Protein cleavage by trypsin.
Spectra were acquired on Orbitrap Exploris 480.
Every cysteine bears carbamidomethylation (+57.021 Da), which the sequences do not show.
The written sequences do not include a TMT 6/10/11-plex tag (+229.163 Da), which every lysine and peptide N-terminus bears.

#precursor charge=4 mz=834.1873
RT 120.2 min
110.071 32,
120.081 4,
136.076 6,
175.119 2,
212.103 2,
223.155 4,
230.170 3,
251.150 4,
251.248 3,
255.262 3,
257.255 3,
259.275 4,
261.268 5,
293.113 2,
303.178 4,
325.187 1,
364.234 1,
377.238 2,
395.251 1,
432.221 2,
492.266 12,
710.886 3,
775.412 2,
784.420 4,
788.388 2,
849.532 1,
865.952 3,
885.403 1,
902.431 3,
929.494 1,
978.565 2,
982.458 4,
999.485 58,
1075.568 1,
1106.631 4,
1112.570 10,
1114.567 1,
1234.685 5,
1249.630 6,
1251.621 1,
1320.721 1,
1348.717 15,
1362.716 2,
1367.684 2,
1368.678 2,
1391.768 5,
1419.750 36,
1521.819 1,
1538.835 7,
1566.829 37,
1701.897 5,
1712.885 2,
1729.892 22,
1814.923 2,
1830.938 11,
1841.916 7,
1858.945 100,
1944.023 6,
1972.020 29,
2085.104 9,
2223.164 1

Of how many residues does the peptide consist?
Residue count: 23.

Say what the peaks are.
y1: 175.119
y2: 303.178
y3: 432.221
y6: 788.388
y7: 902.431
y8: 999.485
y9: 1112.570
y10: 1249.630
y11: 1362.716
y18^2+: 1114.567
b1: 377.238
b2: 492.266
b3: 849.532
b4: 978.565
b5: 1106.631
b6: 1234.685
b7: 1348.717
b8: 1419.750
b9: 1566.829
b10: 1729.892
b11: 1858.945
b12: 1972.020
b13: 2085.104
y7-NH3: 885.403
y8-NH3: 982.458
b9-NH3^2+: 775.412
b10-NH3: 1712.885
b11-NH3: 1841.916
a8: 1391.768
a9: 1538.835
a10: 1701.897
a11: 1830.938
a12: 1944.023
internal PN: 212.103
internal LH-CO: 223.155
internal LH: 251.150
internal YE: 293.113
internal LPN: 325.187
internal ILH: 364.234
imm(H): 110.071
imm(F): 120.081
imm(Y): 136.076
whole tag: 230.170

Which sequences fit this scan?
FN(+0.98)KEQQNAFYEILHLPNLNEEQR
Match probability: 99%
Other candidates: n/a

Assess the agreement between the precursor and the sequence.
The error is +0.2 ppm, given a calculated m/z of 834.1872.

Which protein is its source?
Immunoglobulin G-binding protein A (spa, P38507, Staphylococcus aureus), residues 216 to 238.